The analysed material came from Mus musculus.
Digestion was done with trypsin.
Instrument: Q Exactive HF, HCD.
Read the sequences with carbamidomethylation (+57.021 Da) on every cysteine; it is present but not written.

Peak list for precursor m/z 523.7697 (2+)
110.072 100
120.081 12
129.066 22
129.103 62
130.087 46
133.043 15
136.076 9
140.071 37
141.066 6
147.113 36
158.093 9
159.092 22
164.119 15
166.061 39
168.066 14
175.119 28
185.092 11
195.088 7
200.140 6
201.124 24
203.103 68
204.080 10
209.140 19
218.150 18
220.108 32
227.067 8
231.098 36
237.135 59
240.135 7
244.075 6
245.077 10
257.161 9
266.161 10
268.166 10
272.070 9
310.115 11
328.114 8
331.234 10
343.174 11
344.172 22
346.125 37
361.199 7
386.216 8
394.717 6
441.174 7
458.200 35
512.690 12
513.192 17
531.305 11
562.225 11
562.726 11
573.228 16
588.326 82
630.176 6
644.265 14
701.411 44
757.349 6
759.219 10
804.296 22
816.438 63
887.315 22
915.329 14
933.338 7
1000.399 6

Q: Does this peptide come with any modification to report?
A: No.

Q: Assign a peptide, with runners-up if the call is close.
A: TEDIGGLWR
Estimated probability: 99%
Could also be: nothing close

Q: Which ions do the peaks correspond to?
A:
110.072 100 unknown
120.081 12 unknown
129.066 22 unknown
129.103 62 unknown
130.087 46 unknown
133.043 15 unknown
136.076 9 unknown
140.071 37 unknown
141.066 6 unknown
147.113 36 unknown
158.093 9 y1-NH3
159.092 22 Imm-W
164.119 15 unknown
166.061 39 unknown
168.066 14 unknown
175.119 28 y1
185.092 11 unknown
195.088 7 unknown
200.140 6 unknown
201.124 24 unknown
203.103 68 a2
204.080 10 unknown
209.140 19 unknown
218.150 18 unknown
220.108 32 unknown
227.067 8 unknown
231.098 36 b2
237.135 59 unknown
240.135 7 unknown
244.075 6 unknown
245.077 10 unknown
257.161 9 unknown
266.161 10 unknown
268.166 10 unknown
272.070 9 unknown
310.115 11 unknown
328.114 8 b3-H2O
331.234 10 unknown
343.174 11 unknown
344.172 22 y2-NH3
346.125 37 b3
361.199 7 y2
386.216 8 unknown
394.717 6 unknown
441.174 7 unknown
458.200 35 unknown
512.690 12 unknown
513.192 17 unknown
531.305 11 y4
562.225 11 unknown
562.726 11 unknown
573.228 16 unknown
588.326 82 y5
630.176 6 unknown
644.265 14 unknown
701.411 44 y6
757.349 6 unknown
759.219 10 unknown
804.296 22 unknown
816.438 63 y7
887.315 22 unknown
915.329 14 unknown
933.338 7 unknown
1000.399 6 unknown

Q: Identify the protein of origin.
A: Dimethylaniline monooxygenase [N-oxide-forming] 2 (Fmo2, Q8K2I3), residues 34 to 42.

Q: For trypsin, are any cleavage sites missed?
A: None present.

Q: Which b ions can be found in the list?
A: b2 and b3.

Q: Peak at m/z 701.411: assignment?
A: Ion y6 is the peak at m/z 701.411: the last 6 residues (IGGLWR), charge 1+.